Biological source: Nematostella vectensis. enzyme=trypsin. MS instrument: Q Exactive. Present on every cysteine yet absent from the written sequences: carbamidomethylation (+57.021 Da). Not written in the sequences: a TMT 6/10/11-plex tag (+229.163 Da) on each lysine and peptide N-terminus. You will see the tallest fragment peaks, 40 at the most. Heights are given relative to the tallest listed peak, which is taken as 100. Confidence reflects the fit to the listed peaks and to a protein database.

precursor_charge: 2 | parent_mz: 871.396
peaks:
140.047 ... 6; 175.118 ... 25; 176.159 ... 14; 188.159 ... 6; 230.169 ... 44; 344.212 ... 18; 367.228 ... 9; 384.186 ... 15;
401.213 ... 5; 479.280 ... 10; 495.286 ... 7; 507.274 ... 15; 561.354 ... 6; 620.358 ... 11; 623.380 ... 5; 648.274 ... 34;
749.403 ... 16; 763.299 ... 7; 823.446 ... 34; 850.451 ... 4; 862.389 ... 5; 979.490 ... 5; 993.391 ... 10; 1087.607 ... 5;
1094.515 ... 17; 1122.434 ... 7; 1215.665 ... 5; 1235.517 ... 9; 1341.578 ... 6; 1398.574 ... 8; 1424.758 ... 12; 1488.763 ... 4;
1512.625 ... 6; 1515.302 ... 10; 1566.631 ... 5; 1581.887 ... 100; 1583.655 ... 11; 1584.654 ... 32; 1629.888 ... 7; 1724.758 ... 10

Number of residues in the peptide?
12 residues in total.

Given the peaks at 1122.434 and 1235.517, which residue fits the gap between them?
Observed 113.083, residue mass 113.084, matched to leucine or isoleucine (L/I).

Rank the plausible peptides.
- NYLETEDCSPER, confident, 99%

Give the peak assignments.
175.118 = y1 +R, 401.213 = y3 +PE, 648.274 = y5 +CS, 763.299 = y6 +D, 993.391 = y8 +TE, 1122.434 = y9 +E, 1235.517 = y10 +L, 1398.574 = y11 +Y, 344.212 = b1 +N, 507.274 = b2 +Y, 620.358 = b3 +L, 749.403 = b4 +E, 850.451 = b5 +T, 979.490 = b6 +E, 1094.515 = b7 +D, 1341.578 = b9 +CS, 384.186 = y3-NH3, 479.280 = a2, 862.389 = precursor-H2O(2+), 230.169 = tag ion

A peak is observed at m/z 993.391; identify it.
It is y8 at m/z 993.391: the last 8 residues (TEDCSPER), charge 1+.

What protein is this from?
Vitellogenin domain-containing protein (NEMVEDRAFT_v1g221451, A7T2L9), residues 201 to 212.